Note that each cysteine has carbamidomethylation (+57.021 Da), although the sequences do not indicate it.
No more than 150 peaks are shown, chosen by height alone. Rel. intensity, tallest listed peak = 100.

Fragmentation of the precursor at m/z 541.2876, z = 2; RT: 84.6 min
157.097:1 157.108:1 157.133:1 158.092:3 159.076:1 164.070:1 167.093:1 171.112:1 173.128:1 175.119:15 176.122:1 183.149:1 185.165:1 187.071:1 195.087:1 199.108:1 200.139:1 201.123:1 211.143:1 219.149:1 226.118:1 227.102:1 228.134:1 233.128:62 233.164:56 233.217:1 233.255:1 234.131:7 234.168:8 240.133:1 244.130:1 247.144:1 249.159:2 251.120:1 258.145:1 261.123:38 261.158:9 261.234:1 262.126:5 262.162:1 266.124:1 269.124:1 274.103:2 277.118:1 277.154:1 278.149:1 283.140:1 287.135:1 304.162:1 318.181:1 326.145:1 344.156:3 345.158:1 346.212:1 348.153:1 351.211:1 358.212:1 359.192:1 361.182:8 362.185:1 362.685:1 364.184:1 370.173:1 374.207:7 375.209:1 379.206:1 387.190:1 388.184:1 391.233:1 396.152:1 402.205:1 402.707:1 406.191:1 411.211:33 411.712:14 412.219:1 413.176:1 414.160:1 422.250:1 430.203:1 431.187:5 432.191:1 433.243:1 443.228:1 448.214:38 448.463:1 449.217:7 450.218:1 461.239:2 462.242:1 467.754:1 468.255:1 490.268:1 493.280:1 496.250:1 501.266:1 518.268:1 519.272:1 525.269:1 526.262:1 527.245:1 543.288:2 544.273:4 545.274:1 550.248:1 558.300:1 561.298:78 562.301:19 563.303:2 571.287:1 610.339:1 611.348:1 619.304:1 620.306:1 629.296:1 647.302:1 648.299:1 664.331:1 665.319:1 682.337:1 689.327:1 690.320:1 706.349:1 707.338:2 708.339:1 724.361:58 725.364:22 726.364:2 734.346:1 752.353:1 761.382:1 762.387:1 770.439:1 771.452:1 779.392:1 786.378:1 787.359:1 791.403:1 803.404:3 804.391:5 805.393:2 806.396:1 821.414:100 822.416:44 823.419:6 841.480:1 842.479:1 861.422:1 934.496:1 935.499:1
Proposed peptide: FLPYLSGER
Probability: 0.99
Molecular formula: C51H76N12O14
Precursor error: +0.2 ppm
Share of listed intensity explained: 92%
Bonds covered: 8 of 8
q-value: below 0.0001
Neutral mass: 1080.561 Da
Order taken from the database: none
Peak annotations: 157.108 is y1-18; 158.092 is y1-17; 159.076 is int(GE-28); 173.128 is int(LS-28); 175.119 is y1; 176.122 is y1 M+1; 183.149 is int(LP-28); 187.071 is int(GE); 201.123 is int(LS); 211.143 is int(LP); 233.128 is int(PY-28); 233.164 is a2; 240.133 is int(LSG-18); 249.159 is int(YL-28); 258.145 is int(LSG); 261.123 is int(PY); 261.158 is b2; 262.126 is int(PY) M+1; 262.162 is b2 M+1; 274.103 is int(SGE); 277.154 is int(YL); 287.135 is y2-17; 304.162 is y2; 344.156 is y3-17; 345.158 is y3-17 M+1; 358.212 is b3; 361.182 is y3; 362.185 is y3 M+1; 364.184 is int(YLS); 374.207 is int(LPY); 375.209 is int(LPY) M+1; 402.205 is y7-18^2; 402.707 is y7-18^2 M+1; 411.211 is y7^2; 411.712 is y7^2 M+1; 430.203 is y4-18; 431.187 is y4-17; 432.191 is y4-17 M+1; 448.214 is y4; 449.217 is y4 M+1; 450.218 is y4 M+2; 461.239 is int(PYLS); 462.242 is int(PYLS) M+1; 467.754 is y8^2; 468.255 is y8^2 M+1; 543.288 is y5-18; 544.273 is y5-17; 545.274 is y5-17 M+1; 561.298 is y5; 562.301 is y5 M+1; 563.303 is y5 M+2; 647.302 is int(PYLSGE); 706.349 is y6-18; 707.338 is y6-17; 708.339 is y6-17 M+1; 724.361 is y6; 725.364 is y6 M+1; 726.364 is y6 M+2; 803.404 is y7-18; 804.391 is y7-17; 805.393 is y7-17 M+1; 806.396 is y7-17 M+2; 821.414 is y7; 822.416 is y7 M+1; 823.419 is y7 M+2; 934.496 is y8; 935.499 is y8 M+1

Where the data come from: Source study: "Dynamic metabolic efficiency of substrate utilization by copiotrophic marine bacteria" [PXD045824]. Organisms in this study: Alteromonas macleodii and Ruegeria pomeroyi DSS-3. The protease used was trypsin. The data come from Orbitrap Fusion.